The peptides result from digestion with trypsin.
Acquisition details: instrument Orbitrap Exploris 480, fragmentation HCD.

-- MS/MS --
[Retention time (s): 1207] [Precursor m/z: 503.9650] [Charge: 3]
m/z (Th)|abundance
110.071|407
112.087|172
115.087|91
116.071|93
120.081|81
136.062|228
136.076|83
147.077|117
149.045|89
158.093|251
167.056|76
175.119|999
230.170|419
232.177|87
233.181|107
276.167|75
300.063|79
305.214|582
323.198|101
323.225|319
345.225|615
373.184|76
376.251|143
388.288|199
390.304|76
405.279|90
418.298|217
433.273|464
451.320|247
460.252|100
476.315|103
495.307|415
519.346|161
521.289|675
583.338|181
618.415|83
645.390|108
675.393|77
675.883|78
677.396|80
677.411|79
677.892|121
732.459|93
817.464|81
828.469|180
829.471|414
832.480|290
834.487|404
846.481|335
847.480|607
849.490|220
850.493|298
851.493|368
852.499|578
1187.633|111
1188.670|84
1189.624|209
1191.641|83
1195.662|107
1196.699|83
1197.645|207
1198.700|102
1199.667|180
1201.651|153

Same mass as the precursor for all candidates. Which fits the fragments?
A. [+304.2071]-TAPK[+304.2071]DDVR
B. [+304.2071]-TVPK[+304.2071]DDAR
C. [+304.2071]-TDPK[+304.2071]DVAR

Choice C ([+304.2071]-TDPK[+304.2071]DVAR). The matched b and y ions number 1 for A, 1 for B and 6 for C.

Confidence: fairly high
Peak assignments:
imm(R-NH3): 112.09
y(1)-NH3: 158.09
y(1): 175.12
whole tag: 305.21
y(3): 345.23
y(4): 460.25
y(6)++: 495.31
b(2): 521.29
b(5)++: 583.34
internal DPK[+304.2071]: 645.39